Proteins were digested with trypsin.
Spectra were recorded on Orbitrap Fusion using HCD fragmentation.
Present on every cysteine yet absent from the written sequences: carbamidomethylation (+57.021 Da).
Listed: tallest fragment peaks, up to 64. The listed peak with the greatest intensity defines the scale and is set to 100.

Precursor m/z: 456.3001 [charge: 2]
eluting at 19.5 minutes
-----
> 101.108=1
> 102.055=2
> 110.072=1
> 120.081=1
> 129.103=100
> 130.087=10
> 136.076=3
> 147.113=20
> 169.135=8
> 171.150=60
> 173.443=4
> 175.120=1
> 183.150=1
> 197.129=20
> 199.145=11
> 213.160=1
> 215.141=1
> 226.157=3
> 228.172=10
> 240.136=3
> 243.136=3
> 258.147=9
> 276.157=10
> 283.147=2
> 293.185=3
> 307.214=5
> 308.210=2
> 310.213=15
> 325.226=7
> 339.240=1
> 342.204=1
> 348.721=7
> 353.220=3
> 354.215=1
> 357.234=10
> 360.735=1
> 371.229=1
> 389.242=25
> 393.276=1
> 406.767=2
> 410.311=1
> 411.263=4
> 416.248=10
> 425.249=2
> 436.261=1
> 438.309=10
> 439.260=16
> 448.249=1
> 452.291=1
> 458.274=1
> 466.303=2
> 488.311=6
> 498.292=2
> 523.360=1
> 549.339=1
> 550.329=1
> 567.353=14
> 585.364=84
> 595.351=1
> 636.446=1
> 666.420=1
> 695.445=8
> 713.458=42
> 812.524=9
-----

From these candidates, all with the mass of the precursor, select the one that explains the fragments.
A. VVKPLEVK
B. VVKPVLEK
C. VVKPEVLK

Answer: B, VVKPVLEK. Series b and y, matched ions: 10 for A, 13 for B and 9 for C.

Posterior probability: 99%
What each peak is: y1-H2O = 129.103; y5 = 585.364; a2 = 171.150; y6 = 713.458; y3 = 389.242; y1 = 147.113; internal PV = 197.129; internal PVLE = 439.260; b3-NH3 = 310.213; y5-H2O = 567.353; b2 = 199.145; y6²⁺ = 357.234; y2 = 276.157; internal KPVL = 438.309; y1-NH3 = 130.087; internal VK = 228.172; y7 = 812.524; y2-H2O = 258.147; internal PV-CO = 169.135; y6-H2O = 695.445; y6-NH3²⁺ = 348.721; internal VKP = 325.226; y4 = 488.311; internal LE = 243.136; y5²⁺ = 293.185; internal KP = 226.157; y7²⁺ = 406.767; imm. E = 102.055; b5 = 523.360; y3-H2O = 371.229; imm. K = 101.108; b6 = 636.446; internal VLE = 342.204; internal LE-CO = 215.141; internal VL = 213.160